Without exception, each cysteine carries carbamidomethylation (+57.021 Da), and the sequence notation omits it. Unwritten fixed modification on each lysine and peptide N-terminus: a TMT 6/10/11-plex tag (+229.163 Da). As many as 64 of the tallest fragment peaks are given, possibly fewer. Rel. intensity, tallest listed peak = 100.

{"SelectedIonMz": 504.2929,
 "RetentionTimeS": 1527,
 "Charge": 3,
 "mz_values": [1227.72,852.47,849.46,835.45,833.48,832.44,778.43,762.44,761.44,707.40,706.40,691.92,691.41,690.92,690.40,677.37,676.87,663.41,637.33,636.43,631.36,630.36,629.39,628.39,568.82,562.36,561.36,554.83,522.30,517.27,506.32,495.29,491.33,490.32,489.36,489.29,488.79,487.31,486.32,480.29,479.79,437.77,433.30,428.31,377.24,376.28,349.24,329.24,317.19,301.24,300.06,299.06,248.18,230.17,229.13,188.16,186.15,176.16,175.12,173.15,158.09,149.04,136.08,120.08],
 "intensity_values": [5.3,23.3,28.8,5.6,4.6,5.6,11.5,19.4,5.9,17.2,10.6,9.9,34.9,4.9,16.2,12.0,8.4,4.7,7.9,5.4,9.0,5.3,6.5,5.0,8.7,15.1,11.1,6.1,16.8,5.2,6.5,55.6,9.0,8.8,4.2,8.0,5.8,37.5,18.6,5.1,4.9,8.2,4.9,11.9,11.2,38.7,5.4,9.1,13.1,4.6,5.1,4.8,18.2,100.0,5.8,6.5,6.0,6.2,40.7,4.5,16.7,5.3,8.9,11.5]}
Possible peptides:
1. KTADDFLSR [99%]
Mods: only the fixed ones
Elemental formula: C61[13C]8H113N15[15N]2O20
Protein match: Cyclin-H (Ccnh, Q9R1A0)
Location: 189-197
Annotation: 230.17 (cleaved tag), 495.29 (b5(2+)), 175.12 (y1), 522.30 (y4), 158.09 (y1-NH3), 120.08 (imm. F), 568.82 (b6(2+)), 437.77 (b4(2+)), 637.33 (y5)

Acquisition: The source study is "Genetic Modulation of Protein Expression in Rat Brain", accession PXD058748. Material from Rattus norvegicus was analysed. Sample details: material: whole brain. Protease for the digest: trypsin. The fragmentation method was HCD, and the measurements were made on Orbitrap Fusion.